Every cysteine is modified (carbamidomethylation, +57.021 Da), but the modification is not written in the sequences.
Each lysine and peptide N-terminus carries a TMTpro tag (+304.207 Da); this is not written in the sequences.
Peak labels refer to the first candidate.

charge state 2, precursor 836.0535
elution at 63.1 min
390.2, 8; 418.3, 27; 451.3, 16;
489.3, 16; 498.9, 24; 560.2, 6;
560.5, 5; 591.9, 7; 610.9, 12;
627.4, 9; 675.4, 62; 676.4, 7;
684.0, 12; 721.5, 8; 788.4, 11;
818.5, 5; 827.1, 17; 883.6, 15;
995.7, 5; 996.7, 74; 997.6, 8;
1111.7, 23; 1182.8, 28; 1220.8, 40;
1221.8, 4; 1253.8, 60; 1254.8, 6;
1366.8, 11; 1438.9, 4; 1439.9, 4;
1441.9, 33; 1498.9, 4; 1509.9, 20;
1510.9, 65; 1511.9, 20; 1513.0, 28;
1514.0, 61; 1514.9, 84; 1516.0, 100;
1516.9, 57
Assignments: y1 451.3, y2 883.6, y3 996.7, y4 1111.7, y5 1182.8, y5^2+ 591.9, y6 1253.8, y6^2+ 627.4, b1 418.3, b2 489.3, b3 560.5, b4 675.4, b5 788.4, b6 1220.8, b6^2+ 610.9, a1 390.2, prec-18^2+ 827.1, b4 isotope 676.4, y3 isotope 997.6, b6 isotope 1221.8, y6 isotope 1254.8
Shortlist:
- LAADLKK (high)
Mods: only the fixed ones
Elemental formula: C58[13C]21H138N12[15N]6O19
Calculated monoisotopic mass: 1670.0912 Da
Error: +0.7 ppm
Intensity explained: 45%
Bonds covered: 6 of 6
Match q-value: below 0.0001

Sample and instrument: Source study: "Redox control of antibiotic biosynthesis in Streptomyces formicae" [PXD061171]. Sample species: Streptomyces formicae. Conditions of this sample: material: whole-cell biomass; medium: SFM agar; time: 5 days growth. The enzyme used for digestion was trypsin. Setup: Orbitrap Eclipse, CID. Expect fragment mass errors of up to 0.5 m/z.